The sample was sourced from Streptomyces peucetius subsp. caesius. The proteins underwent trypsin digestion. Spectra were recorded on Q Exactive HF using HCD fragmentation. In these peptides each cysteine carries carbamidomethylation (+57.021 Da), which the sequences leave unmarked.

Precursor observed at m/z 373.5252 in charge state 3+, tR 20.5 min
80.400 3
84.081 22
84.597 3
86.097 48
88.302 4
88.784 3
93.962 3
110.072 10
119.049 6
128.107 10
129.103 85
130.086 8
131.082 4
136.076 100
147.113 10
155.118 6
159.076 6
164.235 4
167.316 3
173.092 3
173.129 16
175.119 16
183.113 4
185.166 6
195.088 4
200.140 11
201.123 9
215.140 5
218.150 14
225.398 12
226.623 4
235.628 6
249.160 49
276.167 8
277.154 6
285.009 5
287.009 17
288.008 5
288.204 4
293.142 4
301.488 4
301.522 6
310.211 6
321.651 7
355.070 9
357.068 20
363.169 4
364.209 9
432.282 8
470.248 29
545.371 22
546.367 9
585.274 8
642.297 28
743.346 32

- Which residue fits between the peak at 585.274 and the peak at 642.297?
  The two peaks differ by 57.023; this matches glycine (G), residue mass 57.021.

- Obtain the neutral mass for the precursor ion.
  It is 1117.554 Da, since (m/z − 1.00728) × 3 gives that value.

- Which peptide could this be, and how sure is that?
  YIVTGDGHTR [99%]

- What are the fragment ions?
  175.119 [y1], 276.167 [y2], 470.248 [y4], 235.628 [y4^2+], 585.274 [y5], 293.142 [y5^2+], 642.297 [y6], 321.651 [y6^2+], 743.346 [y7], 277.154 [b2], 226.623 [y4-18^2+], 363.169 [y7-18^2+], 249.160 [a2], 131.082 [int(TG-28)], 159.076 [int(TG)], 173.129 [int(VT-28)], 183.113 [int(VT-18)], 195.088 [int(GH)], 201.123 [int(VT)], 86.097 [Imm-L/I], 110.072 [Imm-H], 136.076 [Imm-Y]

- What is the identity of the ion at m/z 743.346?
  The peak at m/z 743.346 is y7: the last 7 residues (TGDGHTR), charge 1+.

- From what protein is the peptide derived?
  Gamma-glutamyl phosphate reductase (proA, A0ABY6I536), residues 421 to 430.

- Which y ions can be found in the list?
  y1, y2, y4, y5, y6 and y7.

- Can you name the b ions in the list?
  b2.